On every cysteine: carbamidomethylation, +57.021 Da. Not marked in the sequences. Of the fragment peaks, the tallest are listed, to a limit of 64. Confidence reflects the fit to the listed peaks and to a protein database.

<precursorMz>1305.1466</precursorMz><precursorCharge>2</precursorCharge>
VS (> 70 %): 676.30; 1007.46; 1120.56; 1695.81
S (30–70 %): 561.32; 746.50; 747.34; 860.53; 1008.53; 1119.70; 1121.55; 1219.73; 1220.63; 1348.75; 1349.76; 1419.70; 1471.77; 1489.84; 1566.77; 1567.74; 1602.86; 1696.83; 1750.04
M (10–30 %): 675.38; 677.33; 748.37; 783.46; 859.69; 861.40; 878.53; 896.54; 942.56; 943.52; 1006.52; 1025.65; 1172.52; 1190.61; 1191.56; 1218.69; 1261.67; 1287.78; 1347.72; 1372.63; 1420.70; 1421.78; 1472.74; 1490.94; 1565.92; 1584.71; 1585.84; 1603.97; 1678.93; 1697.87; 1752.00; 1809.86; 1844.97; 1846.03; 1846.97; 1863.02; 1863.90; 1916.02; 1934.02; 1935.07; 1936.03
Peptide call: LDIATGETIEFAEVLM(ox)IAN(deam)GEEVK (confidence 95%)
Modified residues: oxidation on M16 and deamidation on N19
Elemental formula: C114H185N25O42S
Order not shown by the fragments: L1-I9, G20-K24
Labelled peaks: 561.32 y5, 676.30 y6, 677.33 y6 isotope, 747.34 y7, 748.37 y7 isotope, 783.46 b8-H2O, 860.53 y8, 861.40 y8 isotope, 896.54 b9-H2O, 1007.46 y9, 1008.53 y9 isotope, 1025.65 b10-H2O, 1120.56 y10, 1121.55 y10 isotope, 1172.52 b11-H2O, 1190.61 b11, 1191.56 b11 isotope, 1219.73 y11, 1220.63 y11 isotope, 1261.67 b12, 1348.75 y12, 1349.76 y12 isotope, 1372.63 b13-H2O, 1419.70 y13, 1420.70 y13 isotope, 1471.77 b14-H2O, 1472.74 b14-H2O isotope, 1489.84 b14, 1490.94 b14 isotope, 1566.77 y14, 1567.74 y14 isotope, 1602.86 b15, 1603.97 b15 isotope, 1695.81 y15, 1696.83 y15 isotope, 1844.97 b17-H2O, 1863.02 b17, 1863.90 b17 isotope, 1916.02 b18-H2O, 1934.02 b18, 1935.07 b18 isotope

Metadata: Peptides were produced with trypsin as the protease. Instrument: LTQ Orbitrap Velos. Fragment tolerance: 0.5 m/z.